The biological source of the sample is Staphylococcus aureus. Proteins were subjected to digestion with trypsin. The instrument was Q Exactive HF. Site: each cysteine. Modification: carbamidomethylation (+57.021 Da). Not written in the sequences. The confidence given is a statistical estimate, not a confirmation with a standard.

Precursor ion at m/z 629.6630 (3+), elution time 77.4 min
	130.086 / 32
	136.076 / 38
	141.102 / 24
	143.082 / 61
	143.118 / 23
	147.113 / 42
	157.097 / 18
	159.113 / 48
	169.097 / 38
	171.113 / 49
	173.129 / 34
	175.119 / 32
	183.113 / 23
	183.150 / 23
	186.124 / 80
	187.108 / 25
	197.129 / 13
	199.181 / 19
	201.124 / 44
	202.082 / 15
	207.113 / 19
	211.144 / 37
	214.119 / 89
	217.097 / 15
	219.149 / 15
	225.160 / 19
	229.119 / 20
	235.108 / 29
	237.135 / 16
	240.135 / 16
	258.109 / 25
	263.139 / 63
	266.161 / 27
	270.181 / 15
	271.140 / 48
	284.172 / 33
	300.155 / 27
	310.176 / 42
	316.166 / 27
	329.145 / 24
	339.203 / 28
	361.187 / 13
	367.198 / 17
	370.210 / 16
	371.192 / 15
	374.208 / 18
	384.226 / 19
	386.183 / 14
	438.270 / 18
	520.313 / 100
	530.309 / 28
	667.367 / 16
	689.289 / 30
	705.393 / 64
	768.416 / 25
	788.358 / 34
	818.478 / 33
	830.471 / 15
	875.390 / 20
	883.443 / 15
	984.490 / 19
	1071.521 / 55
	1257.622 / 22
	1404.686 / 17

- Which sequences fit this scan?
  LGVNVFSVSTDTHFVHK
Certainty: near certain

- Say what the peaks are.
  147.113: y1+ +K, 284.172: y2+ +H, 530.309: y4+ +FV, 667.367: y5+ +H, 768.416: y6+ +T, 883.443: y7+ +D, 984.490: y8+ +T, 1071.521: y9+ +S, 1257.622: y11+ +SV, 1404.686: y12+ +F, 171.113: b2+ +LG, 270.181: b3+ +V, 384.226: b4+ +N, 130.086: y1-NH3+, 266.161: y2-H2O+, 367.198: b4-NH3+, 143.118: a2+, 271.140: internal GVN, 361.187: internal NVF, 370.210: internal GVNV, 386.183: internal THF
Further peaks fit a co-eluting peptide: AAADLLGQPLYK, 2+, precursor 630.35. Ions: 143.082: b2+, 214.119: b3+, 310.176: y2+, 329.145: b4+, 520.313: y4+, 705.393: y6+, 818.478: y7+